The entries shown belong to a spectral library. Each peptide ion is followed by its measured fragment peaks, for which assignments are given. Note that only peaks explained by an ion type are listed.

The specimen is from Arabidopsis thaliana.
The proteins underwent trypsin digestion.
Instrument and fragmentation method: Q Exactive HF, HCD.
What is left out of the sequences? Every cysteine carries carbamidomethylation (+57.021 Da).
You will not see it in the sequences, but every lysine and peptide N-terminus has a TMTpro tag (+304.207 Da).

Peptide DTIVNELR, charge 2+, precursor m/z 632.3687
175.119; 100 = y1
288.202; 90 = y2
844.487; 81 = y7
420.240; 57 = b1
634.372; 42 = b3
305.214; 24 = tag ion
102.055; 24 = Imm-E
521.289; 21 = b2
733.441; 20 = b4
976.528; 19 = b6
158.092; 16 = y1-NH3
847.482; 15 = b5
271.176; 15 = y2-NH3
1089.597; 12 = b7
514.260; 10 = y4-NH3
112.087; 9 = Imm-R-NH3
343.161; 8 = VNE internal
630.354; 8 = y5
Estimated confidence: 90%

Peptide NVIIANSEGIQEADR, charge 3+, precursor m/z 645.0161
518.326; 100 = b2
631.410; 89 = b3
788.389; 36 = y7
175.119; 34 = y1
419.258; 33 = b1
744.494; 25 = b4
618.284; 17 = y5
1004.464; 15 = y9
201.087; 14 = EA internal
490.331; 13 = a2
917.432; 12 = y8
361.183; 10 = y3
815.531; 10 = b5
1189.544; 9 = y11
490.226; 9 = y4
305.214; 9 = tag ion
290.148; 7 = y2
102.055; 7 = Imm-E
601.257; 6 = y5-NH3
603.416; 6 = a3
158.093; 6 = y1-NH3
731.370; 6 = y6
186.087; 5 = AN internal
273.120; 5 = y2-NH3
Estimated confidence: 99%

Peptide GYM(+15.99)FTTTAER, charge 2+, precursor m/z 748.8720
716.873; 100 = p-CH4SO(2+)
175.119; 39 = y1
497.305; 39 = a2
577.294; 11 = y5
362.236; 10 = b1
525.300; 9 = b2
375.199; 7 = y3
459.219; 7 = y4-NH3
476.247; 7 = y4
825.410; 7 = y7
608.337; 6 = b3-CH4SO
755.405; 6 = b4-CH4SO
560.268; 6 = y5-NH3
672.334; 5 = b3
120.081; 5 = Imm-F
305.214; 5 = tag ion
908.448; 5 = y8-CH4SO
158.093; 5 = y1-NH3
678.343; 4 = y6
661.316; 4 = y6-NH3
112.087; 4 = Imm-R-NH3
287.135; 4 = y2-NH3
1071.510; 3 = y9-CH4SO
856.453; 3 = b5-CH4SO
358.172; 3 = y3-NH3
819.403; 3 = b4
Estimated confidence: 99%

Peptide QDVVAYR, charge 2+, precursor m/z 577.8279
175.119; 100 = y1
136.076; 91 = Imm-Y
607.356; 74 = y5
305.214; 52 = tag ion
548.300; 39 = b2
647.368; 28 = b3
158.092; 24 = y1-NH3
746.437; 20 = b4
817.475; 15 = b5
112.087; 15 = Imm-R-NH3
321.156; 15 = y2-NH3
508.289; 13 = y4
101.072; 12 = Imm-Q
409.219; 9 = y3
Estimated confidence: 98%

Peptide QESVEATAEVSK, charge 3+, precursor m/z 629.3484
538.352; 100 = y2
451.319; 66 = y1
748.413; 57 = b4
649.346; 41 = b3
877.458; 35 = b5
637.420; 32 = y3
102.055; 32 = Imm-E
631.336; 26 = b3-H2O
305.214; 23 = tag ion
766.462; 18 = y4
948.497; 16 = b6
284.124; 16 = EAT-H2O internal
562.310; 15 = b2
433.275; 12 = b1
720.419; 11 = a4
730.404; 10 = b4-H2O
302.134; 8 = EAT internal
1031.530; 8 = b7-H2O
Estimated confidence: 99%